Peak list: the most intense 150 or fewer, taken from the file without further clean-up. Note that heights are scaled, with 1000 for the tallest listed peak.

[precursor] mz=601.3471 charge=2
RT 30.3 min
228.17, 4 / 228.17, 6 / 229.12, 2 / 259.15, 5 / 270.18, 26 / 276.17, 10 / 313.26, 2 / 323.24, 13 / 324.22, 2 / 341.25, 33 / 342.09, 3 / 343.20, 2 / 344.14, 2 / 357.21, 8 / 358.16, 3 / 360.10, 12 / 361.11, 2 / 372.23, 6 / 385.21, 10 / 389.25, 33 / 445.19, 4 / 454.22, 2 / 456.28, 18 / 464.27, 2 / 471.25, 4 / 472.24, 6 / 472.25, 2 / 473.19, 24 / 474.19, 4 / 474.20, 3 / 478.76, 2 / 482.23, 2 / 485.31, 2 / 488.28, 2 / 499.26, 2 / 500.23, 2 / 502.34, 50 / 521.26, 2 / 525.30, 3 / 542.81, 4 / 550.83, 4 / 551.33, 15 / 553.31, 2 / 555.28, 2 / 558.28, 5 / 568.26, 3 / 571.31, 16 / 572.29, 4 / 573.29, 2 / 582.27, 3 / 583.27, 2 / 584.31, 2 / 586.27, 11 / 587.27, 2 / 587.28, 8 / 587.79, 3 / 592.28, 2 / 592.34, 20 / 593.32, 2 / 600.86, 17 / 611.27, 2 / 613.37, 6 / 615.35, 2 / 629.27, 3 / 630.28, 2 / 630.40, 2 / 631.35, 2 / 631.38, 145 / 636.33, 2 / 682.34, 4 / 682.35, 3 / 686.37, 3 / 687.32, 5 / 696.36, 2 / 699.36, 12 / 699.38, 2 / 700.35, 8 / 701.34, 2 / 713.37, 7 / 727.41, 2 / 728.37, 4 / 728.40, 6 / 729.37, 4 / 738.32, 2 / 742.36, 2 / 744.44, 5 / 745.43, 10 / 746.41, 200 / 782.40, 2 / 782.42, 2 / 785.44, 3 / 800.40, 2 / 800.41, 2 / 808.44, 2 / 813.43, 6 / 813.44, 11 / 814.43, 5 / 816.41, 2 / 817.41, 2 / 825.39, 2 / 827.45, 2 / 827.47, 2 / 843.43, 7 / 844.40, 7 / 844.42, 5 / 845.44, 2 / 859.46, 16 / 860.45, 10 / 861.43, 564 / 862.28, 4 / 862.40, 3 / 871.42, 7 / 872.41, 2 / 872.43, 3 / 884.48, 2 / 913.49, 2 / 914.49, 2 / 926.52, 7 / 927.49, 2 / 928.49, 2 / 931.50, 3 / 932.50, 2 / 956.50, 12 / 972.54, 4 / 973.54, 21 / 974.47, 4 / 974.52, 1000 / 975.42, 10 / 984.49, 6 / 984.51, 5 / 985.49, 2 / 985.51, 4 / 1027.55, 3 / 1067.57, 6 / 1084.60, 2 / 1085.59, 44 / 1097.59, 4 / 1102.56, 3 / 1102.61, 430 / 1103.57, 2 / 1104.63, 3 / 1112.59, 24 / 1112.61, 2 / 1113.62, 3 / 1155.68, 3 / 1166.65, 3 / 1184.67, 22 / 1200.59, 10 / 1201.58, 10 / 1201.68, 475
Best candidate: VKIDN(deam)Q(deam)IITR
ID confidence: very high, 99%
Mods: deamidation on N5 and deamidation on Q6
Molecular formula: C52H92N14O18
Error: +6.9 ppm
Explained intensity: 86%
Cleavages seen: 8 of 9
Stretches of unproven order: T9-R10
Identified fragments: y8 = 974.52, y7 = 861.43, prec = 1201.68, y9 = 1102.61, y6 = 746.41, y5 = 631.38, y4 = 502.34, y9-NH3 = 1085.59, b3 = 341.25, y3 = 389.25, int. IDN(deam)Q(deam) = 473.19, prec-H2O(2+) = 592.34, b4 = 456.28, b5 = 571.31, b3-H2O = 323.24, b7 = 813.44, y2 = 276.17, int. KID = 357.21, y7-NH3 = 844.40, b8 = 926.52, y7-H2O = 843.43, y5-H2O = 613.37, y6-H2O = 728.40, y3-NH3 = 372.23, int. KIDN(deam) = 472.24, y9-H2O(2+) = 542.81, b6-H2O = 682.34, b2 = 228.17, int. N(deam)Q(deam)II = 471.25, a7 = 785.44, int. IDN(deam)Q(deam) isotope = 474.20, y9-H2O = 1084.60, int. N(deam)Q(deam)II isotope = 472.25, y8-H2O(2+) = 478.76, y4-NH3 = 485.31, a3 = 313.26, int. IDN(deam) = 344.14, int. ID = 229.12

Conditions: Species of origin: Chryseobacterium nematophagum. Recorded for this sample: material: culture supernatant (secreted proteins); genotype: wild type; time: overnight culture; extract: TCA precipitation. Proteolysis was carried out with trypsin. Data acquired on timsTOF HT.